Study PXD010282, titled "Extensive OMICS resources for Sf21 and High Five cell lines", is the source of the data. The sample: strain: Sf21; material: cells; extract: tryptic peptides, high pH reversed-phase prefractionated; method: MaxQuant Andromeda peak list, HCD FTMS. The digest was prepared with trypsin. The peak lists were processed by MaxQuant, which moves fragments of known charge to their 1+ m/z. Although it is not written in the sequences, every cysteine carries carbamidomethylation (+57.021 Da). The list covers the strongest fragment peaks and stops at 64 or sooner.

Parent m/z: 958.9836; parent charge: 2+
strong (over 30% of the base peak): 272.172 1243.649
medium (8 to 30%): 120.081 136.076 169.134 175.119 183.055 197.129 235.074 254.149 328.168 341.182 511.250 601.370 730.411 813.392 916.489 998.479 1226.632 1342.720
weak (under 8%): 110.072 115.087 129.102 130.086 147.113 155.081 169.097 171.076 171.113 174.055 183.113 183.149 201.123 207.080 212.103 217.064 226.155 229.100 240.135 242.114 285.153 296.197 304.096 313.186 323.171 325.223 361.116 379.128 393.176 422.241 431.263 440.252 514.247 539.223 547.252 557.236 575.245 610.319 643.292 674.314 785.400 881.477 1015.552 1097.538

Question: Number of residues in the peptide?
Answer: Residues: 18.

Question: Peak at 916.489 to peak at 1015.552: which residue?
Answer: Delta = 99.063; match: valine (V) (residue mass 99.068).

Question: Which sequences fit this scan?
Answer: M(+15.99)SSGPVVPMVWEGLNAVK
Estimated confidence: confident, 99%

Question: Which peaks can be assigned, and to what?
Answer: 129.102 -> y1-18 | 130.086 -> y1-17 | 147.113 -> y1 | 155.081 -> internal GP | 169.134 -> internal PV-28 | 171.076 -> b2-64 | 171.113 -> internal GL | 197.129 -> internal PV | 207.080 -> a2 | 217.064 -> b2-18 | 229.100 -> internal PM | 235.074 -> b2 | 242.114 -> internal SGP | 254.149 -> internal GPV | 285.153 -> internal GLN | 296.197 -> internal PVV | 304.096 -> b3-18 | 328.168 -> internal VPM | 341.182 -> internal SGPV | 361.116 -> b4-18 | 379.128 -> b4 | 431.263 -> y4 | 511.250 -> b6-64 | 514.247 -> internal PMVW | 547.252 -> a6 | 557.236 -> b6-18 | 575.245 -> b6 | 601.370 -> y6 | 610.319 -> b7-64 | 643.292 -> internal PMVWE | 674.314 -> b7 | 730.411 -> y7 | 916.489 -> y8 | 1015.552 -> y9 | 1226.632 -> y11-17 | 1243.649 -> y11 | 1342.720 -> y12

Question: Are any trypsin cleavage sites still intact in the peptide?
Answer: None were missed.

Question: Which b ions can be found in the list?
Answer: b2, b4, b6 and b7.

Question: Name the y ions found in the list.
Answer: y1, y4, y6, y7, y8, y9, y11 and y12.

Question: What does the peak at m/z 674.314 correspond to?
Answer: At m/z 674.314 the ion is b7, which denotes the first 7 residues (MSSGPVV), charge 1+.